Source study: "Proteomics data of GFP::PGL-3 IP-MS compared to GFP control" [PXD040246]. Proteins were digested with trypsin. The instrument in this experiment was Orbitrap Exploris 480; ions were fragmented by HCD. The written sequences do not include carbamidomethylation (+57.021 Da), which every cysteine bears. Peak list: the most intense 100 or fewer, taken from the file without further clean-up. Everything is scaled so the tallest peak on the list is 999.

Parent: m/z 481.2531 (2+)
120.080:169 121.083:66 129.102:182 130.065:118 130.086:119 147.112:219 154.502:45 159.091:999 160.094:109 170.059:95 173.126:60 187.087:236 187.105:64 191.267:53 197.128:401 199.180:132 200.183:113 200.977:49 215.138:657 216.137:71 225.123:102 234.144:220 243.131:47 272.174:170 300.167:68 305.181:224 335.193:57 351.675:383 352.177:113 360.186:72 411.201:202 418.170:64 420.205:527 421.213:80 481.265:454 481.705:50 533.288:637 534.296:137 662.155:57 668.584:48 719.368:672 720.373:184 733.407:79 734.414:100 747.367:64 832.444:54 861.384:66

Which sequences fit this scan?
1) ELWLDASK, 99%

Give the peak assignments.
{"147.112": "y1 +K", "234.144": "y2 +S", "305.181": "y3 +A", "420.205": "y4 +D", "533.288": "y5 +L", "719.368": "y6 +W", "360.186": "y6 2+", "832.444": "y7 +L", "243.131": "b2 +EL", "129.102": "y1-H2O", "130.086": "y1-NH3", "216.137": "y2-H2O", "351.675": "y6-NH3 2+", "225.123": "b2-H2O", "411.201": "b3-H2O", "215.138": "a2", "272.174": "internal-LW-CO", "300.167": "internal-LW", "159.091": "Imm-W", "160.094": "Imm-W isotope", "352.177": "y6-NH3 2+ isotope", "534.296": "y5 isotope", "720.373": "y6 isotope"}

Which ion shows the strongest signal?
At m/z 159.091 the ion is Imm-W, which denotes the immonium ion of tryptophan.

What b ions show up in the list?
b2.

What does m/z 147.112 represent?
mz=147.112; ion=y1; description=the last residue (K), charge 1+

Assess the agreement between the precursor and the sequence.
The mass error is 0.0 ppm, as the calculated m/z is 481.2531.